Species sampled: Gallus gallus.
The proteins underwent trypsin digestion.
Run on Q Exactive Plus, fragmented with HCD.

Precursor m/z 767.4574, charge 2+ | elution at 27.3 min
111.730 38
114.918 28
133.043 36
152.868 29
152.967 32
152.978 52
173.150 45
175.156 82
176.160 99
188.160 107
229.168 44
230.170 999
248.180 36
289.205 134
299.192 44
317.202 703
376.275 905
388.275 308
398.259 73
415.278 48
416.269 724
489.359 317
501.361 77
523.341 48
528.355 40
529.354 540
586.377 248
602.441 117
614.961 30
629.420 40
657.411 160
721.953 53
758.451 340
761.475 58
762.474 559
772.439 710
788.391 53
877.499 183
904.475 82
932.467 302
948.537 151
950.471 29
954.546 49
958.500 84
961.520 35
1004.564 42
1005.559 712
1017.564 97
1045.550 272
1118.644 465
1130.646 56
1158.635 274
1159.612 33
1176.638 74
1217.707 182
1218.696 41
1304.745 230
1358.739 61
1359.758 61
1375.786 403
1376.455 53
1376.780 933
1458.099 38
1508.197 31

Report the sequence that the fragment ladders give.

The precursor ion at m/z 767.4574 carries charge 2+, so its neutral mass is 1532.900 Da.

y ions in order from the C-terminus, measured from water plus a proton (19.018):
y1 376.275: +357.257 = K(+229.16)
y2 489.359: +113.084 = L/I
y3 602.441: +113.082 = L/I
y4 762.474: +160.033 = C(+57.02)
y5 877.499: +115.025 = D
y6 948.537: +71.038 = A
y7 1005.559: +57.022 = G
y8 1118.644: +113.085 = L/I
y9 1217.707: +99.063 = V
Taking the last y ion from MH+ leaves 316.20 = S with the terminal +229.16

b series (read from the N-terminus; start 1.007, a proton):
b1 317.202: +316.195 = S with the terminal +229.16
b2 416.269: +99.067 = V
b3 529.354: +113.085 = L/I
b4 586.377: +57.023 = G
b5 657.411: +71.034 = A
b6 772.439: +115.028 = D
b7 932.467: +160.028 = C(+57.02)
b8 1045.550: +113.083 = L/I
b9 1158.635: +113.085 = L/I
Subtract the last b ion from the whole peptide (MH+, less water): 357.26 = K(+229.16)

matched_peptide = [+229.1629]-SVLGADC[+57.0215]LLK[+229.1629]; calculated_mass = 1532.900 Da. The ladders do not distinguish L from I.

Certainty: almost certain
Peak identities:
tag ion 230.170
y1 376.275
b2 416.269
y7 1005.559
b6 772.439
b1 317.202
y4 762.474
b3 529.354
y8 1118.644
precursor-H2O^2 758.451
y2 489.359
a2 388.275
b7 932.467
b9 1158.635
b8 1045.550
b4 586.377
y5 877.499
y9 1217.707
b5 657.411
y6 948.537
a1 289.205
y3 602.441
a8 1017.564
a7 904.475
a3 501.361
b2-H2O 398.259
a9 1130.646
a5 629.420
immonium C(cam) 133.043